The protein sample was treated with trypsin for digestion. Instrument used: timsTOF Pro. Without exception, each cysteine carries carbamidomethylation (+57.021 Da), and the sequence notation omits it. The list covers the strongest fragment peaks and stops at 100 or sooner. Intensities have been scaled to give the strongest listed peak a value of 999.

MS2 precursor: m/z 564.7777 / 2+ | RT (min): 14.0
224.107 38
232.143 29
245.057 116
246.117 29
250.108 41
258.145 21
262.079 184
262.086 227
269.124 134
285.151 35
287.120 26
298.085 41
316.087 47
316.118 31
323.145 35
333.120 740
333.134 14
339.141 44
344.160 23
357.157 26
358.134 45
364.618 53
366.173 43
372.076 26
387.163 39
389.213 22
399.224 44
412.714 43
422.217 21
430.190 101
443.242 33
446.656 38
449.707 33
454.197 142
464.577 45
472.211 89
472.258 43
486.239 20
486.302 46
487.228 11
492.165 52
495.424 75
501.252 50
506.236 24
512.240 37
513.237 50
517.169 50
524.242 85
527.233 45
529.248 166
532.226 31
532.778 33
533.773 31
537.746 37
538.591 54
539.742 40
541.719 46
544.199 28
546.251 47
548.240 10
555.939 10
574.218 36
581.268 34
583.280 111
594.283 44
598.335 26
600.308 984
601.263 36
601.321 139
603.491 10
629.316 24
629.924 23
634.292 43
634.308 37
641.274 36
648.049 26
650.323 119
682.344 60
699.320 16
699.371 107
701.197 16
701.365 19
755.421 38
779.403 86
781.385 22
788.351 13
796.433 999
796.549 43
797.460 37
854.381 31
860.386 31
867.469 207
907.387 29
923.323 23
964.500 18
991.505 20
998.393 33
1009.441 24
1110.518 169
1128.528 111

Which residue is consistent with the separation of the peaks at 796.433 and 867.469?
The gap is 71.036, which matches alanine (A), residue mass 71.037.

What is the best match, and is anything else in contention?
- M[+15.9949]NAPVPNNQK (0.99)

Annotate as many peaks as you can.
  245.057 b2-17
  258.145 y2-17
  262.086 b2
  269.124 b3-64
  333.120 b3
  389.213 y3
  486.239 y4-17
  501.252 a5
  529.248 b5
  532.778 precursor-64^2+
  583.280 y5-17
  600.308 y5
  650.323 int PVPNNQ
  682.344 y6-17
  699.371 y6
  779.403 y7-17
  796.433 y7
  854.381 b8
  867.469 y8
  964.500 y9-17

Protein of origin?
Deoxyhypusine synthase-like protein (CC_0359, Q9AB72), residues 18 to 27.

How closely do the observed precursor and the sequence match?
Calculated m/z 564.7769 implies an error of +1.3 ppm.